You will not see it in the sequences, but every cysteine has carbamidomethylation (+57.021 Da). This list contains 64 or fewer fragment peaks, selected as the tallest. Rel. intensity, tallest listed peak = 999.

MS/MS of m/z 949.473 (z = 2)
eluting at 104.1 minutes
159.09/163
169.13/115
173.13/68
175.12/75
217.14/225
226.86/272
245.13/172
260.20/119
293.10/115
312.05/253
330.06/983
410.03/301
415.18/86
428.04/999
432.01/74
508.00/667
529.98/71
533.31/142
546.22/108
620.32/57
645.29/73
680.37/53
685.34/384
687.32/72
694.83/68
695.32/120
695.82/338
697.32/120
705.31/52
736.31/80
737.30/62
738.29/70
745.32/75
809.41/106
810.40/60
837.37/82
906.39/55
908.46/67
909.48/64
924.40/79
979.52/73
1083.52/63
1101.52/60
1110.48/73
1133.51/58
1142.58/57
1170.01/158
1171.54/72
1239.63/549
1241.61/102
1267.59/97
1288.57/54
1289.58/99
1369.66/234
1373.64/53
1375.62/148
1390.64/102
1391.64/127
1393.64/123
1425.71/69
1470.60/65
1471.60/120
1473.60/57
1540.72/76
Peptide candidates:
* IMLDGEPYAVEASEFVK: high, 99%
Mods: none
Intensity explained: 15%
Bonds covered: 9 of 16
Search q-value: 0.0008
Protein: Elongation factor P (efp, P0A6N6)
Location: 15-31
Species: Escherichia coli
Precursor neutral mass: 1896.931 Da
Order taken from the database: I1-M2, G5-E6, A12-K17
Peak annotations: 217.14 is a2, 245.13 is b2, 620.32 is y11^2, 680.37 is y6, 809.41 is y7, 908.46 is y8, 979.52 is y9, 1142.58 is y10, 1239.63 is y11, 1425.71 is y13, 1540.72 is y14

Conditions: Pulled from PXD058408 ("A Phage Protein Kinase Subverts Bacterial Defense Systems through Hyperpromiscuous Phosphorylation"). The sample is from Escherichia coli. Cells were lysed in guanidinium buffer, proteins precipitated on filter plates and digested with trypsin, and phosphopeptides enriched with Fe-NTA beads. Sample conditions: material: cells. Proteolytic enzyme: trypsin. Fragmentation used: HCD.